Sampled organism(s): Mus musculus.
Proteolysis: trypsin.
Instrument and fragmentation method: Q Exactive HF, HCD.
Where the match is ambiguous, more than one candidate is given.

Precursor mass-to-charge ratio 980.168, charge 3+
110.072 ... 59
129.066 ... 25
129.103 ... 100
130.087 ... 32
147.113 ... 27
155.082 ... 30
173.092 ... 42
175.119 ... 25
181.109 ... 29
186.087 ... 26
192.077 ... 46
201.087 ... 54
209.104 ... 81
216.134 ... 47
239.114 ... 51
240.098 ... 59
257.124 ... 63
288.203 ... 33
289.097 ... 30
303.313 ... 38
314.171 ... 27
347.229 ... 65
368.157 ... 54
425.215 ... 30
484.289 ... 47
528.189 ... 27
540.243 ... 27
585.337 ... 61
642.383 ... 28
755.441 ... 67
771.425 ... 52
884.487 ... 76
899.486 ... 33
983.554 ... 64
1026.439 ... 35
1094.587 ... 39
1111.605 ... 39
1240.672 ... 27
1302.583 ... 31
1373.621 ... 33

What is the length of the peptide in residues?
Residues: 25.

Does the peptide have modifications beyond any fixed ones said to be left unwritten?
Yes, the peptide bears carbamidomethylation on C10.

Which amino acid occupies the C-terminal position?
Residue: lysine (K).

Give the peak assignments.
| m/z | ion |
|---|---|
| 110.072 | H immonium |
| 129.103 | y1-H2O |
| 130.087 | y1-NH3 |
| 147.113 | y1 |
| 173.092 | a2 |
| 201.087 | b2 |
| 216.134 | SK internal |
| 239.114 | TH internal |
| 257.124 | QQ internal |
| 289.097 | QC[Carbamidomethyl] internal |
| 314.171 | b3 |
| 347.229 | y3 |
| 484.289 | y4 |
| 585.337 | y5 |
| 642.383 | b6 |
| 755.441 | y7 |
| 771.425 | b7 |
| 884.487 | y8 |
| 899.486 | b8 |
| 983.554 | y9 |
| 1094.587 | y10-NH3 |
| 1111.605 | y10 |

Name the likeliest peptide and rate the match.
AEISKLEQQC[Carbamidomethyl]QQQQQQVEGLTHSLK [0.99]